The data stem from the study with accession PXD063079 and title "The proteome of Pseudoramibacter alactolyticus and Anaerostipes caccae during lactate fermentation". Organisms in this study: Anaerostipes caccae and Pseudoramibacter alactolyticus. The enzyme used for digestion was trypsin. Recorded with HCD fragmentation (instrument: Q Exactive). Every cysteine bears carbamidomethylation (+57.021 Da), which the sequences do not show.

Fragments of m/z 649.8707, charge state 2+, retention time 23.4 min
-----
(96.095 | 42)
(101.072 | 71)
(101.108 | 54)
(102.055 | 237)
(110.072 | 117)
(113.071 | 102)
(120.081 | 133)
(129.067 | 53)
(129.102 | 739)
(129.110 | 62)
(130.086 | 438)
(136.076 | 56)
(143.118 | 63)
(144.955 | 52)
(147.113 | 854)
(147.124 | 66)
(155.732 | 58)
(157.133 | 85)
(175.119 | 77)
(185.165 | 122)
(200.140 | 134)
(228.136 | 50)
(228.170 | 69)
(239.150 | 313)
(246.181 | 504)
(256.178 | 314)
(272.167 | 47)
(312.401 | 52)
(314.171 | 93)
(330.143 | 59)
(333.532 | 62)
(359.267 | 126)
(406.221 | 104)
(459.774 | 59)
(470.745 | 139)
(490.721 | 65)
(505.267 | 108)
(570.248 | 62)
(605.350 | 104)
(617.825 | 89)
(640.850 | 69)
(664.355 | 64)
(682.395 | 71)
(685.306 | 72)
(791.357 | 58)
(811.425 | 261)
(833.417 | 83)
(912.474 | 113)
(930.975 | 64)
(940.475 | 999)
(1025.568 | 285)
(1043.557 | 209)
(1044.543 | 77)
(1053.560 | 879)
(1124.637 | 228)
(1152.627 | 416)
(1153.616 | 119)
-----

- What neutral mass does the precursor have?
  That works out to 1297.727 Da: (m/z − 1.00728) × 2.

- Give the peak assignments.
  101.108 → immonium K
102.055 → immonium E
129.102 → y1-H2O
130.086 → y1-NH3
147.113 → y1
228.170 → y2-H2O
239.150 → b2-NH3
246.181 → y2
256.178 → b2
359.267 → y3
406.221 → b7 2+
470.745 → b8 2+
682.395 → b6
685.306 → int(PLSEEE)
811.425 → b7
833.417 → y7
912.474 → a8
940.475 → b8
1025.568 → y9-H2O
1043.557 → y9
1053.560 → b9
1124.637 → a10
1152.627 → b10

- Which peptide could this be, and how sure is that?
  - VRPLSEEELVK	0.99

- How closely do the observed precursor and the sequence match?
  Against the calculated m/z of 649.8694, the error is +2.1 ppm.

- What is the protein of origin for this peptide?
  Phage XkdN-like protein (ANACAC_00609, B0MAN4, Anaerostipes caccae), residues 55 to 65.

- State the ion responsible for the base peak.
  The peak at m/z 940.475 is assigned to b8, which represents the first 8 residues (VRPLSEEE), charge 1+.

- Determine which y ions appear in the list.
  y1, y2, y3, y7 and y9.